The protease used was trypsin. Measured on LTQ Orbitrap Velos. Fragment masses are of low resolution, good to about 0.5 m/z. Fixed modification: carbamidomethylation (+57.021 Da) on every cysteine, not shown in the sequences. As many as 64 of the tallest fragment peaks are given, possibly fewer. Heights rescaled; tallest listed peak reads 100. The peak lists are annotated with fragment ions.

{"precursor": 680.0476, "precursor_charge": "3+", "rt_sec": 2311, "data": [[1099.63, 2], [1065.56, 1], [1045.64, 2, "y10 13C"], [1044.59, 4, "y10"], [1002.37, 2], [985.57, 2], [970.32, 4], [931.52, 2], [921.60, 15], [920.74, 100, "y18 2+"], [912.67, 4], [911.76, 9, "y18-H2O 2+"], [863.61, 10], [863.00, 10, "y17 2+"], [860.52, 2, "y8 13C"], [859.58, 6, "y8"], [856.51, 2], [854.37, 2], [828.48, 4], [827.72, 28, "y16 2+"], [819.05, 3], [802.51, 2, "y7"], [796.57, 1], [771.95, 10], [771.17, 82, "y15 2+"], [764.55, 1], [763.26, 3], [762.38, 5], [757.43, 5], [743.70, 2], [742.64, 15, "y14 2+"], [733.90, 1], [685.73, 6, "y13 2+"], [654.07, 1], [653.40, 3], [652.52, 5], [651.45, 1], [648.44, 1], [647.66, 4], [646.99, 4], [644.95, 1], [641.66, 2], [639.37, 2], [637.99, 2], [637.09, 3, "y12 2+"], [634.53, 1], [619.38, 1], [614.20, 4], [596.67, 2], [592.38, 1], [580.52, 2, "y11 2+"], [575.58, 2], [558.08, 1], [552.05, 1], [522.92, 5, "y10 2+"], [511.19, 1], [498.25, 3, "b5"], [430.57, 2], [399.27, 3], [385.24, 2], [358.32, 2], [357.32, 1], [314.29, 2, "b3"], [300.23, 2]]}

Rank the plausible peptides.
VVDALGNPIDGKGPITSKTR [0.99]